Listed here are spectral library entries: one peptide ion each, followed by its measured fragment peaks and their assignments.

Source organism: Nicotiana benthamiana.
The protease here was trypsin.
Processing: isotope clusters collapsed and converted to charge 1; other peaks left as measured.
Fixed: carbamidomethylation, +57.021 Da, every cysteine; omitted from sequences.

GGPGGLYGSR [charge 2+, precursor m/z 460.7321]
<peaks>
101.0708 ... 7
102.0548 ... 5
120.0807 ... 16
127.0865 ... 5
129.1022 ... 26
130.0862 ... 11
131.1178 ... 8
133.0429 ... 5
136.0756 ... 32 (immonium Y)
147.1127 ... 27
155.0815 ... 8
157.1333 ... 6
159.1127 ... 22
175.1189 ... 21 (y1)
183.1126 ... 10
185.1283 ... 5
185.1646 ... 6
187.1076 ... 6
199.1805 ... 8
200.1394 ... 4
201.1233 ... 22
212.1027 ... 8 (b3)
215.1390 ... 7
218.1499 ... 14
229.1181 ... 8
242.1500 ... 7
246.1444 ... 11
249.1597 ... 17
260.1969 ... 6
269.1245 ... 5 (b4)
277.1549 ... 4
288.2030 ... 7
297.1917 ... 5
319.1725 ... 9 (y3)
330.1663 ... 4
347.1926 ... 6
442.2671 ... 18
467.2246 ... 9
480.2119 ... 11
482.2353 ... 26 (y4)
485.3443 ... 9
549.2447 ... 6
579.2825 ... 11
595.3199 ... 10 (y5)
628.3610 ... 5
629.3016 ... 7
645.3749 ... 18
652.3407 ... 30 (y6)
678.2874 ... 29
692.3631 ... 9
693.2995 ... 8
695.3244 ... 7
709.3622 ... 58 (y7)
734.4551 ... 28
737.3116 ... 5
758.4586 ... 7
772.3879 ... 8
788.3349 ... 6
789.3183 ... 10
806.3497 ... 8
806.4153 ... 86 (y8)
863.4359 ... 5 (y9)
902.4374 ... 27
919.5526 ... 100
</peaks>
Estimated probability: 99%

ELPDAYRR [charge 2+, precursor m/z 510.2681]
<peaks>
102.0548 ... 1 (a1)
112.0868 ... 2 (immonium R-NH3)
120.0806 ... 3
128.1069 ... 2
129.1021 ... 1
136.0755 ... 2 (immonium Y)
157.1334 ... 2
171.1491 ... 1
175.1188 ... 7 (y1)
197.1283 ... 2
213.0868 ... 2 (internal-PD)
215.1388 ... 15 (a2)
225.1232 ... 1 (b2-H2O)
243.1336 ... 3 (b2)
288.2029 ... 1
502.2558 ... 1
548.2930 ... 1 (y4-NH3)
560.3145 ... 1
565.3201 ... 24 (y4)
603.2893 ... 2 (internal-PDAYR)
621.2957 ... 2
663.3201 ... 2 (y5-NH3)
680.3467 ... 1 (y5)
717.3674 ... 2
735.3771 ... 2
759.3880 ... 2 (y6-H2O)
760.3730 ... 17 (y6-NH3)
777.3994 ... 51 (y6)
822.4128 ... 3
836.4252 ... 3
845.4134 ... 2 (b7)
863.4167 ... 1
890.4836 ... 13 (y7)
1001.5145 ... 24
1019.5255 ... 100 (parent)
</peaks>
Estimated probability: 99%